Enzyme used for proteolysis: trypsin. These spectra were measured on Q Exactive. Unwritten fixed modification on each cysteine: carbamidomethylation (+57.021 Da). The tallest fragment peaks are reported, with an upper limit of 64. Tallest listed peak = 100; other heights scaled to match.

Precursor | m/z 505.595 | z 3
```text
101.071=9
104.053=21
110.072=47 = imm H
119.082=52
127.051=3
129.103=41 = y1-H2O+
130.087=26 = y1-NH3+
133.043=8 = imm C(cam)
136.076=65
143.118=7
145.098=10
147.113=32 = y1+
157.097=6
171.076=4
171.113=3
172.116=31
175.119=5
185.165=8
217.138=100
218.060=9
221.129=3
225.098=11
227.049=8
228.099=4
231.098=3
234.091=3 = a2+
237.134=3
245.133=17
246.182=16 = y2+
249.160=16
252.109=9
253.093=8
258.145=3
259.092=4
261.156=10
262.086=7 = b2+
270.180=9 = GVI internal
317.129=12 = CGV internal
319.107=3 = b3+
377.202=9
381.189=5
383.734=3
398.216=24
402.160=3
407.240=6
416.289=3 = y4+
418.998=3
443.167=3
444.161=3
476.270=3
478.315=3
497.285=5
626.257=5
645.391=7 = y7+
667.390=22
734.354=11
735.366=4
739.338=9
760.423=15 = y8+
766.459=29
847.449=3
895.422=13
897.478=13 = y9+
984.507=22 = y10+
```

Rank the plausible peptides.
1) TCGVISHDSAAGIVK - 0.99
Apparently also in the isolation window: MIVGLVHNK/2 at m/z 505.80, with b2+ 245.13, y2+ 261.16, y3+ 398.22, y4+ 497.29, y6+ 667.39, y7+ 766.46